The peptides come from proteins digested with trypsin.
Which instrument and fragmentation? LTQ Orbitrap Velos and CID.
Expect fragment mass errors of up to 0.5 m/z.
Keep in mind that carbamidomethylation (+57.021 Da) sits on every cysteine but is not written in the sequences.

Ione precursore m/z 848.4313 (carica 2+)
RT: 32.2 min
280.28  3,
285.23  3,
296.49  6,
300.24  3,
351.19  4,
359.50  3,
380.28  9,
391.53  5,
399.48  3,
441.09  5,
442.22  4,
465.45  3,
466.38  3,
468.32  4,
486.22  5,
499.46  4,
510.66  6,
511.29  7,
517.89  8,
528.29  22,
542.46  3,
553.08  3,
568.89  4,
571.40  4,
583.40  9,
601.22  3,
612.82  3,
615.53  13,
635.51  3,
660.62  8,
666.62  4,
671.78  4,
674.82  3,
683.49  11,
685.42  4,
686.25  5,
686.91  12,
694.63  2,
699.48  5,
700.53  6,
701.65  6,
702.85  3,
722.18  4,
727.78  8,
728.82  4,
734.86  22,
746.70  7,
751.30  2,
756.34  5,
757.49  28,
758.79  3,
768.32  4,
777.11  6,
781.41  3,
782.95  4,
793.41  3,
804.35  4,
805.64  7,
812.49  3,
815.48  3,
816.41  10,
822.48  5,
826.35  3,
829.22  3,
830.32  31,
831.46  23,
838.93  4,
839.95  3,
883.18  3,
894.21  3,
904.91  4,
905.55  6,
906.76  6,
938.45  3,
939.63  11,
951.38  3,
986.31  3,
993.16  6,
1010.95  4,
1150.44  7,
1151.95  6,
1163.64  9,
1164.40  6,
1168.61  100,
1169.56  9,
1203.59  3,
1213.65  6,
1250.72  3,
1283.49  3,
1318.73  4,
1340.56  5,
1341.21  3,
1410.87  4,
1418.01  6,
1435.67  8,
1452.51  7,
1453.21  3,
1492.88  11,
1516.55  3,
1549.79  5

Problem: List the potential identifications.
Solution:
  LNAGGDPNTVAAEELPK, 99%

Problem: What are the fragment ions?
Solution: 486.22: y_4 | 615.53: y_5 | 757.49: y_7 | 1168.61: y_11 | 734.86: y_15^2 | 528.29: b_6 | 1549.79: b_16 | 468.32: y_4-18 | 511.29: b_6-17 | 822.48: b_9-18 | 1435.67: b_15-17 | 939.63: b_10 or y_9-18 | 1169.56: y_11 isotope

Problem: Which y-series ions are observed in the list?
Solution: y4, y5, y7, y11 and y15.

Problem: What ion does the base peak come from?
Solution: The peak at m/z 1168.61 is assigned to y_11, which represents the last 11 residues (PNTVAAEELPK), charge 1+.